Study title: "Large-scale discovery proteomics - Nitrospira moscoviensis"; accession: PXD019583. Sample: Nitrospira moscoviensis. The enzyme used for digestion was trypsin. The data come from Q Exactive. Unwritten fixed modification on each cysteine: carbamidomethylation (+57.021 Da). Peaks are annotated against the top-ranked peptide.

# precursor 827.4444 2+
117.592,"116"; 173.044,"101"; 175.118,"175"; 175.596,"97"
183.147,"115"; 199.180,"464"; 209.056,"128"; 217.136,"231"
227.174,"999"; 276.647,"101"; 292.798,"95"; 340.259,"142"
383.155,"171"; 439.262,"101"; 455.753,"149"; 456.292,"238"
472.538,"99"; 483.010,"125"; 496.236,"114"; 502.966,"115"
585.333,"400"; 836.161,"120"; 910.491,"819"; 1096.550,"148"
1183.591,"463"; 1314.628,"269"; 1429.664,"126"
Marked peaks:
* 175.12 = y1
* 456.29 = y4
* 585.33 = y5
* 910.49 = y8
* 455.75 = y8++
* 1096.55 = y10
* 1183.59 = y11
* 1314.63 = y12
* 227.17 = b2
* 340.26 = b3
* 439.26 = y4-NH3
* 199.18 = a2
Peptide: LLIMSGEPIDEPIAR [very high]
PTMs: none
From protein: Putative Quercetin 2,3-dioxygenase (NITMOv2_0011, A0A0K2G6A6)
Taxon: Nitrospira moscoviensis
Observed mass: 1652.874 Da
Residues the ladder does not order: G6-E7, P8-D10, P12-A14